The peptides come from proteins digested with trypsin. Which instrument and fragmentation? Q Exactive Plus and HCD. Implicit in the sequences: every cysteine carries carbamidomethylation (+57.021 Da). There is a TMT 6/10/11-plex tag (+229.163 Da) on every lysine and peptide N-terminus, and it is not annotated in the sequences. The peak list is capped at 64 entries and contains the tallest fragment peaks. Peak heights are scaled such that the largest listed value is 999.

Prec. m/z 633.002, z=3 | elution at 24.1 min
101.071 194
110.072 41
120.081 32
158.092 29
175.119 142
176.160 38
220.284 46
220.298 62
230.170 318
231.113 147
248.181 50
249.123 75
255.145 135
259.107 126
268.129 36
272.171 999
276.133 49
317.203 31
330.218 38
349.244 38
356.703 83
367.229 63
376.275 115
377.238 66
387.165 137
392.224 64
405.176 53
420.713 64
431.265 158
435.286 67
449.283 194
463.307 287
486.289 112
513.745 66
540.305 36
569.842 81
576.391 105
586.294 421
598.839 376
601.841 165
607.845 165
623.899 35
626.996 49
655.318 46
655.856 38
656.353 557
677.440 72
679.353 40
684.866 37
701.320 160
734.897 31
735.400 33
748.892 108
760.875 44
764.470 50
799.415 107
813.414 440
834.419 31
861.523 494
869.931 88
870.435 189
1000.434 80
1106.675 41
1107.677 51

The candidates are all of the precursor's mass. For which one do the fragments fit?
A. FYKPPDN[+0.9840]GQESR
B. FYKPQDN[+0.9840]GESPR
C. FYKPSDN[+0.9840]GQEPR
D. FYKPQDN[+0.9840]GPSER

C fits best. Count of matched b and y ions: 7 for A, 9 for B, 15 for C and 7 for D.

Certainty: very high
Fragment ions: 175.12 [y1+]; 272.17 [y2+]; 586.29 [y5+]; 701.32 [y6+]; 1000.43 [y9+]; 679.35 [y10++]; 760.88 [y11++]; 377.24 [b1+]; 540.31 [b2+]; 449.28 [b3++]; 598.84 [b6++]; 656.35 [b7++]; 684.87 [b8++]; 748.89 [b9++]; 813.41 [b10++]; 158.09 [y1-NH3+]; 255.15 [y2-NH3+]; 349.24 [a1+]; 627.00 [p-H2O+++]; 101.07 [Q immonium]; 120.08 [F immonium]; 230.17 [cleaved tag]